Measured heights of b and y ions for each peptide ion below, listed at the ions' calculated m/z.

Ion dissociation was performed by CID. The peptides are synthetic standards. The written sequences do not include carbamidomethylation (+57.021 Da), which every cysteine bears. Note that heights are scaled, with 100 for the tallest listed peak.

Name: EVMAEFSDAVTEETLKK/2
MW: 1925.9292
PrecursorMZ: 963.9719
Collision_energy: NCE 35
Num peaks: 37
275.2078 1 y2
360.1588 7 b3
388.2918 5 y3
431.1959 7 b4
474.2740 1 y8^2+
489.3395 16 y4
560.2385 16 b5
567.3060 1 y10^2+
610.8221 4 y11^2+
618.3821 20 y5
684.3563 13 y12^2+
707.3069 11 b6
747.4247 21 y6
748.8776 24 y13^2+
784.3961 47 y14^2+
794.3389 8 b7
848.4724 85 y7
849.9164 92 y15^2+
890.9191 11 b16^2+
899.4506 12 y16^2+
909.3658 15 b8
947.5408 54 y8
980.4030 9 b9
1018.5779 74 y9
1079.4714 24 b10
1133.6049 48 y10
1180.5190 5 b11
1220.6368 100 y11
1309.5616 4 b12
1367.7053 95 y12
1438.6042 4 b13
1496.7479 45 y13
1539.6520 2 b14
1567.7850 16 y14
1652.7360 3 b15
1698.8254 6 y15
1780.8309 2 b16

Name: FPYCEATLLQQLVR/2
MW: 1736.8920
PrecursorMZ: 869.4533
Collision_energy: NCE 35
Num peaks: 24
245.1284 1 b2
274.1874 6 y2
387.2714 9 y3
408.1918 8 b3
515.3300 28 y4
568.2224 9 b4
643.3886 71 y5
665.8610 3 y11^2+
697.2650 16 b5
747.3927 7 y12^2+
756.4727 100 y6
768.3021 17 b6
795.9191 48 y13^2+
970.6044 78 y8
982.4339 17 b8
1041.6415 78 y9
1095.5179 13 b9
1170.6841 56 y10
1223.5765 8 b10
1330.7147 47 y11
1351.6351 5 b11
1464.7191 4 b12
1493.7781 32 y12
1563.7876 7 b13

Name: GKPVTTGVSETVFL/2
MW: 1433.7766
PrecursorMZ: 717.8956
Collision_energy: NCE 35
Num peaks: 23
279.1703 39 y2
378.2387 3 y3
382.2449 6 b4
479.2864 2 y4
483.2926 6 b5
529.2798 5 b11^2+
578.8140 7 b12^2+
584.3402 6 b6
608.3290 2 y5
641.3617 3 b7
652.3483 21 b13^2+
689.3848 5 y13^2+
695.3610 23 y6
740.4301 23 b8
827.4622 4 b9
851.4509 3 y8
952.4986 5 y9
956.5048 11 b10
1053.5463 10 y10
1057.5524 11 b11
1156.6208 100 b12
1249.6675 16 y12
1303.6892 1 b13

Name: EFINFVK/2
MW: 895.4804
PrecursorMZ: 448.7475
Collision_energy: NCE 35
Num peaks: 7
147.1128 22 y1
246.1812 34 y2
277.1183 3 b2
310.6920 13 y5^2+
393.2496 41 y3
507.2926 100 y4
620.3766 23 y5

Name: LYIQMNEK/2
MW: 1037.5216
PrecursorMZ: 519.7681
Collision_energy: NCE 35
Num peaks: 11
261.1230 2 y4^2+
276.1554 4 y2
277.1547 48 b2
381.6944 13 y6^2+
390.2387 20 b3
463.2260 5 y7^2+
649.3378 42 b5
762.3815 100 y6
763.3807 33 b6
892.4233 4 b7
925.4448 6 y7

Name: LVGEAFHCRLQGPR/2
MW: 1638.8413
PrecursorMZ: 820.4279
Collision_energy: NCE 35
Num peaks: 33
270.1812 5 b3
272.1717 4 y2
329.1932 5 y3
377.6978 3 b7^2+
399.2238 1 b4
443.7374 3 y7^2+
457.2518 6 y4
470.2609 3 b5
512.2669 4 y8^2+
535.7637 15 b9^2+
570.3358 19 y5
585.8011 8 y9^2+
592.3057 3 b10^2+
617.3293 8 b6
621.3196 100 y10^2+
656.3350 12 b11^2+
684.8457 11 b12^2+
685.8409 9 y11^2+
714.3517 8 y12^2+
726.4370 12 y6
733.3721 8 b13^2+
754.3882 13 b7
763.8859 12 y13^2+
886.4676 5 y7
914.4189 5 b8
1023.5265 3 y8
1070.5200 8 b9
1170.5948 2 y9
1183.6041 4 b10
1311.6626 11 b11
1368.6841 10 b12
1370.6746 3 y11
1465.7369 6 b13

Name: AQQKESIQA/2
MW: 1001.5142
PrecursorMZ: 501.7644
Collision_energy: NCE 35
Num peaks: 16
200.1030 30 b2
218.1135 14 y2
328.1616 7 b3
331.1976 4 y3
393.2112 5 b7^2+
402.2165 4 y7^2+
418.2296 2 y4
456.2565 7 b4
457.2405 100 b8^2+
466.2458 4 y8^2+
547.2722 2 y5
585.2991 4 b5
672.3311 6 b6
675.3672 9 y6
785.4152 40 b7
803.4258 36 y7

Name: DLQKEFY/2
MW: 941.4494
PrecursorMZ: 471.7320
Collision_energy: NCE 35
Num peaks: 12
182.0812 55 y1
229.1183 41 b2
329.1496 32 y2
357.1768 31 b3
381.1951 12 b6^2+
414.2185 9 y6^2+
458.1922 4 y3
485.2718 4 b4
586.2871 54 y4
614.3144 28 b5
714.3457 100 y5
761.3828 99 b6

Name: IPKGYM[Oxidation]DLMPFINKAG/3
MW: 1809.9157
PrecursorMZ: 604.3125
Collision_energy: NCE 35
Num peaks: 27
339.2391 2 b3
373.7134 100 y7^2+
389.2143 3 y4
411.1967 3 b7^2+
439.2336 13 y8^2+
467.7388 16 b8^2+
495.7757 16 y9^2+
502.2984 15 y5
533.2590 75 b9^2+
553.2892 5 y10^2+
559.3239 2 b5
581.7854 9 b10^2+
649.3668 7 y6
655.3196 6 b11^2+
706.3593 2 b6
708.3385 2 y12^2+
711.8616 3 b12^2+
746.4196 85 y7
768.8831 3 b13^2+
800.8967 1 y14^2+
821.3862 4 b7
832.9306 13 b14^2+
849.4231 3 y15^2+
868.4492 3 b15^2+
877.4600 6 y8
934.4703 8 b8
1065.5107 36 b9

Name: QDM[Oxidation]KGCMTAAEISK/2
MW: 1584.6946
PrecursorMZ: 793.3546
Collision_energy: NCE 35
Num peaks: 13
347.2289 8 y3
391.1282 8 b3
476.2715 17 y4
519.2231 8 b4
547.3086 17 y5
618.3457 17 y6
620.2438 8 b11^2+
671.8118 100 y12^2+
719.3934 17 y7
729.3253 100 y13^2+
850.4339 17 y8
1010.4645 8 y9
1067.4860 50 y10

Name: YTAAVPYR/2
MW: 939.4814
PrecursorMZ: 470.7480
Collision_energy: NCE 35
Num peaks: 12
175.1190 3 y1
265.1183 36 b2
336.1554 5 b3
338.1823 6 y2
389.2163 5 y7^2+
407.1925 21 b4
435.2350 72 y3
506.2609 32 b5
534.3035 35 y4
605.3406 26 y5
676.3777 100 y6
777.4254 4 y7

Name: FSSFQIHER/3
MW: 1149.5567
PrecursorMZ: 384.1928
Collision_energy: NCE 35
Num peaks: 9
235.1077 18 b2
304.1616 4 y2
341.6852 1 y5^2+
415.2194 6 y6^2+
441.2205 6 y3
458.7354 4 y7^2+
502.2514 100 y8^2+
554.3045 4 y4
682.3631 3 y5